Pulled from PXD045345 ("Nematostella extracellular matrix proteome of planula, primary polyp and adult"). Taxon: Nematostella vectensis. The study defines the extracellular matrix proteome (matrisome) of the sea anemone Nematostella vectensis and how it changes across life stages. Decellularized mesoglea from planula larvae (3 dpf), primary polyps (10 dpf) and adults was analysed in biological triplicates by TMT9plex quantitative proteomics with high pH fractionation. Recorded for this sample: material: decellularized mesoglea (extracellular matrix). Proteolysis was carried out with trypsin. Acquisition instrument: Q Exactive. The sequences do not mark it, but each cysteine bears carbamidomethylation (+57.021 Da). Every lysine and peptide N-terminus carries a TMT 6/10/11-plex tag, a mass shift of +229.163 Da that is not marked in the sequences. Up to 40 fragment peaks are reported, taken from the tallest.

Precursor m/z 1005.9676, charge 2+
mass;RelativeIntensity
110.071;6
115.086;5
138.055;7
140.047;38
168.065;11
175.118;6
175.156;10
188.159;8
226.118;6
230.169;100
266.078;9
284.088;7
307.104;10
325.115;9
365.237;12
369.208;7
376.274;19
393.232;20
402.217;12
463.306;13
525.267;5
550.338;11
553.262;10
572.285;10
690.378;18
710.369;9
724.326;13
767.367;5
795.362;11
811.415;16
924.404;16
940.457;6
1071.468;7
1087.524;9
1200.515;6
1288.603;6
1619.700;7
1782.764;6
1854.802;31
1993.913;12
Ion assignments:
- y(1), 376.274
- y(2), 463.306
- y(3), 550.338
- y(4), 710.369
- y(5), 811.415
- y(6), 940.457
- y(7), 1087.524
- b(1), 393.232
- b(2), 553.262
- b(4), 724.326
- b(5), 795.362
- b(6), 924.404
- b(7), 1071.468
- b(8), 1200.515
- a(1), 365.237
- a(2), 525.267
- a(5), 767.367
- whole tag, 230.169
Likeliest peptide: YCGNAEFETCSSK
How sure: firm, 99%
Calculated mass: 2009.9229 Da
Precursor mass error: -1.1 ppm
Bond coverage: 11 of 12
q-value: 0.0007
Protein match: EGF-like domain-containing protein (NEMVEDRAFT_v1g197208, A7RHH9)
Location: 983-995
Neutral mass: 2009.921 Da
Order not shown by the fragments: G3-N4